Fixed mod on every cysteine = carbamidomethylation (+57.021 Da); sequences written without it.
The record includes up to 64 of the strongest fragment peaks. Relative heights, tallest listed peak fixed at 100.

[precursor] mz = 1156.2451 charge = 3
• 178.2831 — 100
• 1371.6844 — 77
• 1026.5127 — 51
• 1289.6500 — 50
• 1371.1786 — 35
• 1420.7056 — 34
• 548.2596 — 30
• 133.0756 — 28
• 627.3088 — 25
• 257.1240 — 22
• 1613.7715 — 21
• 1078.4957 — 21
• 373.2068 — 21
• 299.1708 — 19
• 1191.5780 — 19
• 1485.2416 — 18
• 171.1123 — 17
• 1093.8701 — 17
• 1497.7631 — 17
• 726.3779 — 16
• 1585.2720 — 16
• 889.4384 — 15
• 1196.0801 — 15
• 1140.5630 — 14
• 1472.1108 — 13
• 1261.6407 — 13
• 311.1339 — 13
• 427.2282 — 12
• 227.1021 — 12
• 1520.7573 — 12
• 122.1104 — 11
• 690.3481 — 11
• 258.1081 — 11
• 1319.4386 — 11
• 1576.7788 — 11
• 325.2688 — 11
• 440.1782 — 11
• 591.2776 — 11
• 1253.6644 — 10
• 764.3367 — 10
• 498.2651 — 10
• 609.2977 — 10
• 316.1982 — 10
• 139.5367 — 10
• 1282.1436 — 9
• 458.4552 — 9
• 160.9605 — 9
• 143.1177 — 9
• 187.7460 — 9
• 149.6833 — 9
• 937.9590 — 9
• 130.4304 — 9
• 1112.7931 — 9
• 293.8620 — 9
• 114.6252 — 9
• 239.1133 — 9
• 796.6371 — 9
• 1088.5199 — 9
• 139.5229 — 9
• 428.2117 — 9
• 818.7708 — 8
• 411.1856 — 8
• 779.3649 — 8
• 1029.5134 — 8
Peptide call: AVQQAEVYGIQEVPELVGHEVLSNITDNGAMR
ID confidence: 90%
Runners-up: none close
Formula: C149H240N42O51S
Organism: Homo sapiens
Order not fixed by the main ion series: A1-V2, G9-Q11, E12-V13, P14-V17, G18-V21, S23-I25, T26-D27, N28-R32
Assigned peaks: {"143.12": "a2", "171.11": "b2", "227.10": "internal-PE", "257.12": "internal-QQ", "258.11": "internal-QE", "299.17": "b3", "427.23": "b4", "428.21": "internal-QAEV", "498.27": "b5", "548.26": "y5", "609.30": "b6-H2O", "627.31": "b6", "726.38": "b7", "764.34": "y7", "889.44": "b8", "1026.51": "y19 2+", "1078.50": "y10", "1140.56": "y21 2+", "1191.58": "y11", "1196.08": "y22-NH3 2+", "1289.65": "y24 2+", "1371.18": "y25 2+", "1371.68": "y25 2+ M+1", "1420.71": "y26 2+", "1485.24": "y27 2+", "1520.76": "y28 2+", "1613.77": "y15"}

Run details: The analysed material came from Homo sapiens. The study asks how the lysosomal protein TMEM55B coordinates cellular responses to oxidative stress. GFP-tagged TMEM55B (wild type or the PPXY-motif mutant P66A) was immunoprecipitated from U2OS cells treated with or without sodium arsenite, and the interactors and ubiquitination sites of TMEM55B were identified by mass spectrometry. Experimental condition: strain: U2OS; material: cells; genotype: overexpression of TMEM55B-GFP; extract: GFP immunoprecipitation, gel bands. Digestion of the proteins employed trypsin. Mass spectrometer Orbitrap Fusion Lumos, fragmentation HCD.